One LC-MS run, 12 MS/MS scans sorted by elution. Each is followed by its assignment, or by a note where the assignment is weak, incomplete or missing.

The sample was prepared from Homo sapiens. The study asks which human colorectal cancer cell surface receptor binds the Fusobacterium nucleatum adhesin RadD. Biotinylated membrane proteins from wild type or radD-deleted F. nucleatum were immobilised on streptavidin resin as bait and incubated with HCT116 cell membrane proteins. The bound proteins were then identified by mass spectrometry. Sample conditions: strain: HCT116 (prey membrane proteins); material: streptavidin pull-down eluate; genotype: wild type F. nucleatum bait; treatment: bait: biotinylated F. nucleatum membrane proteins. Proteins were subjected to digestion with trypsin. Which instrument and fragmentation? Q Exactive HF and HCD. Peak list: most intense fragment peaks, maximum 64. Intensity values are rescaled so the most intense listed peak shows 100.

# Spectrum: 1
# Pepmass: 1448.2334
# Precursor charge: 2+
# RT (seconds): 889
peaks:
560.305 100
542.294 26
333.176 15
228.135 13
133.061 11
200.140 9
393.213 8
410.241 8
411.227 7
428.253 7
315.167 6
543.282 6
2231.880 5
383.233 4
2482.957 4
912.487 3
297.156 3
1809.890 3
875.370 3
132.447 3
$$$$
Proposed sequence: no confident match

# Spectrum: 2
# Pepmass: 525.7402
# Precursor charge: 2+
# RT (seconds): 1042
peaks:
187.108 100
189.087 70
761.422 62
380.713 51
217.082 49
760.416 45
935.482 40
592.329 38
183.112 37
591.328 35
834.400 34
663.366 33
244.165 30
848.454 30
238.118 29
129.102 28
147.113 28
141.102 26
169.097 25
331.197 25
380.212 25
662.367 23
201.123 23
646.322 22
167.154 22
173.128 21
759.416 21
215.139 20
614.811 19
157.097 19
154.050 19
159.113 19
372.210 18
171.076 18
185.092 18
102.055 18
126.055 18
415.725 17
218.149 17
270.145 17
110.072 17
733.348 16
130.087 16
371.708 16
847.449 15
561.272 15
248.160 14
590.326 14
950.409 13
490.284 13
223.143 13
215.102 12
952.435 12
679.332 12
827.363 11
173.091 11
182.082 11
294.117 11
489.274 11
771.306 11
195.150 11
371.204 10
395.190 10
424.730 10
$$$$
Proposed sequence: SETSWESPK, probability 90%
Molecular formula: C45H67N11O18
Precursor error: -0.7 ppm
Fragment assignments:
  102.055 immonium E
  129.102 y1-H2O
  130.087 y1-NH3
  147.113 y1
  189.087 a2
  217.082 b2
  244.165 y2
  331.197 y3
  646.322 y5
  733.348 y6
  834.400 y7

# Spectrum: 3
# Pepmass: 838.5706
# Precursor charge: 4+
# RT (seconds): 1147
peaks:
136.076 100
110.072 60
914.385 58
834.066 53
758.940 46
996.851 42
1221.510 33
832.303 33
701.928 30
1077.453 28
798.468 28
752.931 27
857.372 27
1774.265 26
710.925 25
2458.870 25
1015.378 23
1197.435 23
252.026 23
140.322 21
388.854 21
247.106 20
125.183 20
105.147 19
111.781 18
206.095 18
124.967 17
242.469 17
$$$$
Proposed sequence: none found

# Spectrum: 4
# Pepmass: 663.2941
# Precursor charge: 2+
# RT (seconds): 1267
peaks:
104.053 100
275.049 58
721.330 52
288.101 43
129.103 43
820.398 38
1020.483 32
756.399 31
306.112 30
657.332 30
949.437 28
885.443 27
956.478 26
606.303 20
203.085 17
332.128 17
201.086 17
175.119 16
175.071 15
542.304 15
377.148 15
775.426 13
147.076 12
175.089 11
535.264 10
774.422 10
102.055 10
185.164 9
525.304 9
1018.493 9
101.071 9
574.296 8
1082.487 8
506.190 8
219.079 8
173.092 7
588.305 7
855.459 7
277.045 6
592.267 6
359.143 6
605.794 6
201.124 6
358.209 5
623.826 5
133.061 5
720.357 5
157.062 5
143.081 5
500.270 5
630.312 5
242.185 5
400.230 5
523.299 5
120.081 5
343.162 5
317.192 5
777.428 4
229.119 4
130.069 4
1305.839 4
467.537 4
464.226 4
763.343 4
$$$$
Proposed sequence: no confident match

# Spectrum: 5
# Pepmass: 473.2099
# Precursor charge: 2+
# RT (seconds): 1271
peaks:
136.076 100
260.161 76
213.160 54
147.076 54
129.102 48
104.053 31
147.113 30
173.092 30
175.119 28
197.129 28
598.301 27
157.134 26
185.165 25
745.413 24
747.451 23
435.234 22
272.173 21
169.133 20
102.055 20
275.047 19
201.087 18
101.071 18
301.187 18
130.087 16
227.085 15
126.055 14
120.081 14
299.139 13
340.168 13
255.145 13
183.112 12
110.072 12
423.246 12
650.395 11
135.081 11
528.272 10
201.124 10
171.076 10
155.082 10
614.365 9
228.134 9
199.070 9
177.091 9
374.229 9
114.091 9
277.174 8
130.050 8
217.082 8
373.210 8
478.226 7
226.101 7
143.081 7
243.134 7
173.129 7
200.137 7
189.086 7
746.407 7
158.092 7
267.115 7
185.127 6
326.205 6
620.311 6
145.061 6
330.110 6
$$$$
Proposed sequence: ESMYYPR, probability 85%
Molecular formula: C42H60N10O13S
Precursor error: -1.0 ppm
Fragment assignments:
  102.055 a1
  104.053 immonium M
  136.076 immonium Y
  158.092 y1-NH3
  175.119 y1
  189.086 a2
  199.070 b2-H2O
  217.082 b2
  255.145 y2-NH3
  272.173 y2
  330.110 b3-H2O
  435.234 y3
  598.301 y4

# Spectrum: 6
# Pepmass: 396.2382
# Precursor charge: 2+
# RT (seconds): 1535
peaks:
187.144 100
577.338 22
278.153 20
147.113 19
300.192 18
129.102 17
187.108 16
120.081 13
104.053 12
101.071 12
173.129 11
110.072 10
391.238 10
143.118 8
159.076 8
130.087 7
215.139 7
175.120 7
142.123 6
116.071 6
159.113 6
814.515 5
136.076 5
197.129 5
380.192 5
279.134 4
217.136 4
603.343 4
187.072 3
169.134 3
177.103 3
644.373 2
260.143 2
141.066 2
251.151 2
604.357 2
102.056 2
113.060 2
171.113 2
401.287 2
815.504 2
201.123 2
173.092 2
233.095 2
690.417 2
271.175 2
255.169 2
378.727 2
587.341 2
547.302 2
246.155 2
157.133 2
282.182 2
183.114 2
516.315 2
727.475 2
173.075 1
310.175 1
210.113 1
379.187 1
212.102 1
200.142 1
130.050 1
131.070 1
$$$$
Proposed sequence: TISVIMK, probability 75%
Fragment assignments:
  104.053 immonium M
  129.102 y1-H2O
  130.087 y1-NH3
  147.113 y1
  159.113 int(SV-CO)
  173.129 int(IS-CO)
  183.114 int(IS-H2O)
  187.108 int(SV)
  187.144 a2
  197.129 b2-H2O
  201.123 int(IS)
  215.139 b2
  260.143 y2-H2O
  278.153 y2
  282.182 int(ISV-H2O)
  300.192 int(ISV)
  391.238 y3
  577.338 y5
  690.417 y6

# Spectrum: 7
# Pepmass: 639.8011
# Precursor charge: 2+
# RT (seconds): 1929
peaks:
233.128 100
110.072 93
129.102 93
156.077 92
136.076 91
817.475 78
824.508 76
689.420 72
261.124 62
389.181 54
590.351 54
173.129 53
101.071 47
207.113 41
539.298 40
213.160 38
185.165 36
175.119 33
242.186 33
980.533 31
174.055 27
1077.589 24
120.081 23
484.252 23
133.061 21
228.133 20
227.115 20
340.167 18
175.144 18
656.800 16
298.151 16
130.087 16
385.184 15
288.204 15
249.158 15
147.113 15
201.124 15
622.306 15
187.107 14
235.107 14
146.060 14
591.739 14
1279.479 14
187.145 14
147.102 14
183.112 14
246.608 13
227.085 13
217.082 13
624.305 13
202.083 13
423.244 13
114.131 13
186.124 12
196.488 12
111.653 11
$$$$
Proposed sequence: unassigned

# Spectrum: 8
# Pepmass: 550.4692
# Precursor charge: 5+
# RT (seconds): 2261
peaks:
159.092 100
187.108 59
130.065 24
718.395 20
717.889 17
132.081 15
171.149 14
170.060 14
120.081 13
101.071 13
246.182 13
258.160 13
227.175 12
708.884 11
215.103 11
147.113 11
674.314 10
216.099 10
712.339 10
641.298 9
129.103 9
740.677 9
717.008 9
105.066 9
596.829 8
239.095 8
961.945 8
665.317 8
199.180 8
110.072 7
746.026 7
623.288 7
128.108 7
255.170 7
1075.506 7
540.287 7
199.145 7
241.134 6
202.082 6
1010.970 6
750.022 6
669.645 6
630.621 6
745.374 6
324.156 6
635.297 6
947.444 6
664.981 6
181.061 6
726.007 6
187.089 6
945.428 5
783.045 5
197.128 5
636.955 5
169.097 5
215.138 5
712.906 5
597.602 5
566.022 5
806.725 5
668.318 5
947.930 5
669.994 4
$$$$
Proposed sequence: no peptide assigned

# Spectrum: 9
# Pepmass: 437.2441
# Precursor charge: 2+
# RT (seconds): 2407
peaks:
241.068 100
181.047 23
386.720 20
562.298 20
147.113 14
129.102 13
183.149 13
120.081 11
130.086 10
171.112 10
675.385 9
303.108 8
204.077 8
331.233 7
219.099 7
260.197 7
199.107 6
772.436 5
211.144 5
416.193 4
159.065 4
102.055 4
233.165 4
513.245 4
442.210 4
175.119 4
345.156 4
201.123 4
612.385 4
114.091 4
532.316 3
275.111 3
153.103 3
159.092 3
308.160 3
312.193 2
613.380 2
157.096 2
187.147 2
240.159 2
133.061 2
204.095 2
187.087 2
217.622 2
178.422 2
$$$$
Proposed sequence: no peptide assigned

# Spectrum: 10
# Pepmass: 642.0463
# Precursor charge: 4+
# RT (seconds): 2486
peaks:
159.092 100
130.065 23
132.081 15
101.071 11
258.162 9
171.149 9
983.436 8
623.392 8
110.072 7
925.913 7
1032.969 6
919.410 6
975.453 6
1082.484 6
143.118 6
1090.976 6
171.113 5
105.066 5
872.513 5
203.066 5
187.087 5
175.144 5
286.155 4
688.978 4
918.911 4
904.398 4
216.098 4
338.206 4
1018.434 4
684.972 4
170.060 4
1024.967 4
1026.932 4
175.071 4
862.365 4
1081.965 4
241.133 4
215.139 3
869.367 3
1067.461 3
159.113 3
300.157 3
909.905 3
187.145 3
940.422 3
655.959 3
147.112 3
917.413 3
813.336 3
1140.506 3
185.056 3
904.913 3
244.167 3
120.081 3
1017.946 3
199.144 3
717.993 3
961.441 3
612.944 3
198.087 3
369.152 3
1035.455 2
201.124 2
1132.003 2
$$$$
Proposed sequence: no reliable match

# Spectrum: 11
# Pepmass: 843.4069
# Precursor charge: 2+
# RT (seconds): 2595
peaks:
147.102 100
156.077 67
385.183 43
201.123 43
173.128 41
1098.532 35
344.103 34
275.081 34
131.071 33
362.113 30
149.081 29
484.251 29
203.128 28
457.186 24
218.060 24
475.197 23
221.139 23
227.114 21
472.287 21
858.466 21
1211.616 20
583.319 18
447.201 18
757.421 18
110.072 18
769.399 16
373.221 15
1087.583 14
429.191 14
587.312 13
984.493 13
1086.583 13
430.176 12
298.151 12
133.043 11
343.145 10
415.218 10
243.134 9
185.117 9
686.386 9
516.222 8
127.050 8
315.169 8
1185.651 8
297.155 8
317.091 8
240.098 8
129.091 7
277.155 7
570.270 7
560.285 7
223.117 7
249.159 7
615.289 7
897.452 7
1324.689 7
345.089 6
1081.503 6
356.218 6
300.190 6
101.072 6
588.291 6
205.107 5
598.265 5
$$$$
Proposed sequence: not identified

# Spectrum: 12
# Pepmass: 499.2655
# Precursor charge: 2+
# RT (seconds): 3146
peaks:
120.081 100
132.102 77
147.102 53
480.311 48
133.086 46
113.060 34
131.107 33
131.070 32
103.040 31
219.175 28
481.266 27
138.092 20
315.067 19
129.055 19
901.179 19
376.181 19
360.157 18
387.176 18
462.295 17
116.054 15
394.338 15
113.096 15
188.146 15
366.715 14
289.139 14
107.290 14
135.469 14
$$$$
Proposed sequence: not identified